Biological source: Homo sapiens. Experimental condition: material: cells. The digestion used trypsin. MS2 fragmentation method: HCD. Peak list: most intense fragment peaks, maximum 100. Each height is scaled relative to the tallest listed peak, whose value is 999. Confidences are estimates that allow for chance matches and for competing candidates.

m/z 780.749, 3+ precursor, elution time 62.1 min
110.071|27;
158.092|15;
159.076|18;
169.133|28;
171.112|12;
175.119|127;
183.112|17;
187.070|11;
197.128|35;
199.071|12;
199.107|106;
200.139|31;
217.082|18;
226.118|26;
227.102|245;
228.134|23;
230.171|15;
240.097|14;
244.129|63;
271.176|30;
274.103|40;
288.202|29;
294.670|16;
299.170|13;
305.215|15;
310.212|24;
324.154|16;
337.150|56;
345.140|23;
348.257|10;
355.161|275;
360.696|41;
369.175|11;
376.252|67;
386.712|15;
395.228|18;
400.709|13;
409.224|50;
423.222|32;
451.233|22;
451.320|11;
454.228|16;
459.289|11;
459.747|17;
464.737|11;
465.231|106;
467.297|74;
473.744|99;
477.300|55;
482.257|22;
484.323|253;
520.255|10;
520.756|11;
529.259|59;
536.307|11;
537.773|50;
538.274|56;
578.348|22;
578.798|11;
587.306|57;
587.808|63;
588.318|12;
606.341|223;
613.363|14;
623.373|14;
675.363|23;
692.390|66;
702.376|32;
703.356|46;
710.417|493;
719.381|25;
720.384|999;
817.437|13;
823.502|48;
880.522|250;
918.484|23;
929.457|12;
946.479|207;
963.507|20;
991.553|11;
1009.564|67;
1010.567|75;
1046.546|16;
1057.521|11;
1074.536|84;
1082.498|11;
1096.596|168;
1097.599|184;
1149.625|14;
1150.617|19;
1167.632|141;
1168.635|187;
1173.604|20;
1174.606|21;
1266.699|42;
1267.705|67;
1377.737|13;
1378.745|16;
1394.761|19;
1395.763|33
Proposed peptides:
1. (+304.21)-ATENPEQVASEGLPEPVLR - 99%
PTMs: a TMTpro tag on the N-terminus
Monoisotopic mass: 2339.2293 Da
Share of listed intensity explained: 83%
Bonds covered: 17 of 18
Source protein: Large ribosomal subunit protein uL4m (MRPL4, Q9BYD3)
Residues: 31-49
Observed mass: 2339.225 Da
Peak annotations:
158.092,y_1-NH3
159.076,internal AS
169.133,internal PV-CO
171.112,internal VA
175.119,y_1
187.070,internal EG
197.128,internal PV
199.071,internal SE-H2O
199.107,internal PE-CO
200.139,internal QV-CO
217.082,internal SE
227.102,internal PE
228.134,internal QV
271.176,y_2-NH3
274.103,internal SEG
288.202,y_2
299.170,internal QVA
305.215,tag ion
310.212,internal PVL
324.154,internal PEP
337.150,internal PEQ-H2O
345.140,internal TEN
348.257,a_1
355.161,internal PEQ
376.252,b_1
423.222,internal PEPV
454.228,internal PEQV
459.289,b_2-H2O
467.297,y_4-NH3
477.300,b_2
484.323,y_4
536.307,internal PEPVL
578.348,a_3
606.341,b_3
613.363,y_5
692.390,a_4
702.376,b_4-H2O
703.356,b_4-NH3
710.417,y_6
720.384,b_4
817.437,b_5
823.502,y_7
880.522,y_8
918.484,a_6
929.457,b_6-NH3
946.479,b_6
991.553,y_9-H2O
1009.564,y_9
1010.567,y_9 13C
1046.546,a_7
1074.536,b_7
1096.596,y_10
1097.599,y_10 13C
1149.625,y_11-H2O
1150.617,y_11-NH3
1167.632,y_11
1168.635,y_11 13C
1173.604,b_8
1174.606,b_8 13C
1266.699,y_12
1377.737,y_13-NH3
1378.745,y_13-NH3 13C
1394.761,y_13
1395.763,y_13 13C